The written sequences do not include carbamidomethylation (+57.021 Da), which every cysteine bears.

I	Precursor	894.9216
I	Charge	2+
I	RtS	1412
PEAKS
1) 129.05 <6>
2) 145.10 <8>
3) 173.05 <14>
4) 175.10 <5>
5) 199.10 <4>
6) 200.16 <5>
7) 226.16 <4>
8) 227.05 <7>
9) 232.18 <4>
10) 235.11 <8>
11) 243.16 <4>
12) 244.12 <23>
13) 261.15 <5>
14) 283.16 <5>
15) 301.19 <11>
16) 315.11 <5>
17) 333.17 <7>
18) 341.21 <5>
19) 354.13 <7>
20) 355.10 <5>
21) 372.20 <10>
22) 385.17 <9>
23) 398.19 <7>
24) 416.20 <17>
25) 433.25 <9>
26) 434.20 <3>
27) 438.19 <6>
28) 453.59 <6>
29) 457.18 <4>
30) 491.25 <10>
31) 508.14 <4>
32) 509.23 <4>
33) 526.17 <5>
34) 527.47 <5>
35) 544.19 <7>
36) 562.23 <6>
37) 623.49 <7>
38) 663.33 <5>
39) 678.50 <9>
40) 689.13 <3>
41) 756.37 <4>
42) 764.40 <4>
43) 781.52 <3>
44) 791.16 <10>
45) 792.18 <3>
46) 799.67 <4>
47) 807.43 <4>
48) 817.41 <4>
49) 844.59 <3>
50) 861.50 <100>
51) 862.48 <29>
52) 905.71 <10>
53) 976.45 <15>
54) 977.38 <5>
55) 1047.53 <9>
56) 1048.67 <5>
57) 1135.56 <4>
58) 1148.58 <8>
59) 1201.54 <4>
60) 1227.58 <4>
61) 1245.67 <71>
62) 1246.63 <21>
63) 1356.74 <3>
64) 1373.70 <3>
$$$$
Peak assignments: y1 +R = 175.10, y2 +G = 232.18, y3 +T = 333.17, y5 +GT = 491.25, y6 +A = 562.23, y7 +T = 663.33, y8 +T = 764.40, y9 +P = 861.50, y10 +D = 976.45, y11 +A = 1047.53, y12 +T = 1148.58, y13 +P = 1245.67, y14 +Q = 1373.70, b2 +TA = 173.05, b3 +Q = 301.19, b4 +D = 416.20, b5 +Q = 544.19, y3-H2O = 315.11, y14-NH3 = 1356.74, y14-H2O^2+ = 678.50, b3-H2O = 283.16, b4-H2O = 398.19, b5-H2O = 526.17, a2 = 145.10, y9 iso1 = 862.48, y10 iso1 = 977.38, y11 iso1 = 1048.67, y13 iso1 = 1246.63
Assignment: TAQDQPTADPTTAGTTGR, 0.99
PTMs: none
Formula: C71H117N23O31
Calculated mass: 1787.8286 Da
Matched intensity: 65%
Protein's organism: Mycolicibacterium smegmatis
Observed mass: 1787.829 Da
Order taken from the database: T1-A2, G14-T15

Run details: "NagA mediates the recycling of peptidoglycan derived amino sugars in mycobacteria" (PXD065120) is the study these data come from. Sample organism: Mycolicibacterium smegmatis. Sample conditions: material: whole cells; medium: Middlebrook 7H9; time: mid-exponential phase (OD600 0.8); genotype: nagA deletion mutant. Proteins were cut into peptides with trypsin. These spectra were measured on Orbitrap Fusion. Expect fragment mass errors of up to 0.5 m/z.